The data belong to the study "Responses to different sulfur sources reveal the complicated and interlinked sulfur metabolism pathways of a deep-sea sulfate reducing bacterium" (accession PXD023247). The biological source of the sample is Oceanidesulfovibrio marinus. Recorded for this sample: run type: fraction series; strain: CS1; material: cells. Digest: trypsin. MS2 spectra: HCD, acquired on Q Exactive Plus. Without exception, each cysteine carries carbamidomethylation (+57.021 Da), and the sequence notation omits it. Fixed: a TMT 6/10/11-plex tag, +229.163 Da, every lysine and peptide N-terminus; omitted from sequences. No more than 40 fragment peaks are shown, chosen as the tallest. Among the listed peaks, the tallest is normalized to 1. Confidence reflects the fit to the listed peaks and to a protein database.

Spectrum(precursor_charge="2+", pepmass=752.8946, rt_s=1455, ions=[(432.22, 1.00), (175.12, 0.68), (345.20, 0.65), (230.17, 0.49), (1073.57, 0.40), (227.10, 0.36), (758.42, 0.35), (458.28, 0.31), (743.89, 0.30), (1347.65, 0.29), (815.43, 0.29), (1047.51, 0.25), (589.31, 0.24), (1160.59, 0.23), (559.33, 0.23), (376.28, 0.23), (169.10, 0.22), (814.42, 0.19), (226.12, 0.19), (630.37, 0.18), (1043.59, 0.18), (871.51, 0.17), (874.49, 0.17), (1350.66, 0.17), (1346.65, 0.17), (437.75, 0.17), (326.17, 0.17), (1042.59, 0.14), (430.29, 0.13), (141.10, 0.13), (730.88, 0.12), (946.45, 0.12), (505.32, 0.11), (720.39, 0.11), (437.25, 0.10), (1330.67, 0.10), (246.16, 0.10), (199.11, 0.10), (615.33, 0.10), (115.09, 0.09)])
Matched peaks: y1 (175.12); y3 (432.22); y8 (946.45); y9 (1047.51); y10 (1160.59); b1 (345.20); b2 (458.28); b3 (559.33); b4 (630.37); b5 (758.42); b6 (871.51); b8 (1073.57); b10 (1330.67); a2 (430.29); precursor-H2O^2+ (743.89); whole tag (230.17)
Assignment: DITAQLSDQER
Reliability: almost certain, 99%
Monoisotopic mass: 1503.7732 Da
Precursor mass error: +1.0 ppm
Precursor neutral mass: 1503.775 Da